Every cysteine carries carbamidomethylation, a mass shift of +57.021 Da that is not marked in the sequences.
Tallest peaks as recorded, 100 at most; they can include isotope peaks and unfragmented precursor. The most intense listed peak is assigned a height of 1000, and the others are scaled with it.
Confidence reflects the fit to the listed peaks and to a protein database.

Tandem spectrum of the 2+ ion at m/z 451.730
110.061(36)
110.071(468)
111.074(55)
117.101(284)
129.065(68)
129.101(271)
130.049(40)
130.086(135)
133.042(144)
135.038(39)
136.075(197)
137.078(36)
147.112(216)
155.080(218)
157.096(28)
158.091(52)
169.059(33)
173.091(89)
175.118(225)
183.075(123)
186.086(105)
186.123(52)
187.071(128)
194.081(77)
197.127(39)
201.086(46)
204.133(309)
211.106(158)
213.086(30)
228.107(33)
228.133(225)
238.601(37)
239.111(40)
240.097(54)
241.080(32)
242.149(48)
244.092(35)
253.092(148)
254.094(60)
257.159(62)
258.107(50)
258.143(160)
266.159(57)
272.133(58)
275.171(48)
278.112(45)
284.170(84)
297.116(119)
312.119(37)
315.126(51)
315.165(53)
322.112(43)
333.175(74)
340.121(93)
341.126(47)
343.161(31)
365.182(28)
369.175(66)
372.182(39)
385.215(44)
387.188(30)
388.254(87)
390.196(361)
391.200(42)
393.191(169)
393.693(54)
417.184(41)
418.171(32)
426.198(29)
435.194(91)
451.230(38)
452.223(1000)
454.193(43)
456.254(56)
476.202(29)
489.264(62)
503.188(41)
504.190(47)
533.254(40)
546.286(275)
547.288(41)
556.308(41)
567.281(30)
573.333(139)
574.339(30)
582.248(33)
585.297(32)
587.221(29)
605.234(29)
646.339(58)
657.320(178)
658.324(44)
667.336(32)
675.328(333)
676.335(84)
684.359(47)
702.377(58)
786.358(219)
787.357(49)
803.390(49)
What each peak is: y1+ (147.112), y2+ (204.133), y3+ (333.175), y4+ (390.196), y5+ (489.264), y6+ (546.286), y7+ (675.328), y8+ (803.390), b2+ (228.133), y1-H2O+ (129.101), y1-NH3+ (130.086), y2-H2O+ (186.123), y3-H2O+ (315.165), y4-H2O+ (372.182), y7-H2O+ (657.320), y8-NH3+ (786.358), y8-H2O++ (393.191), b2-NH3+ (211.106), internal-GEG (244.092), internal-QEG-H2O (297.116), internal-QEG (315.126), internal-EGVG (343.161), y4+ M+1 (391.200), y8-H2O++ M+1 (393.693), y6+ M+1 (547.288), y7-H2O+ M+1 (658.324), y7+ M+1 (676.335), y8-NH3+ M+1 (787.357)
Candidate: VQEGVGEGK 0.99
Formula: C37H63N11O15
Explained intensity: 38%
Protein: Suppressor of SWI4 1 homolog (PPAN, Q9NQ55)
Protein positions: 286-294
Species: Homo sapiens
Precursor neutral mass: 901.445 Da
Stretches of unproven order: none

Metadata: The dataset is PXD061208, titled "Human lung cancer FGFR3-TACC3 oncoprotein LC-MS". organism=Homo sapiens. Digestion protease: trypsin. The measurements used Orbitrap Exploris 480 as the mass spectrometer and HCD for fragmentation.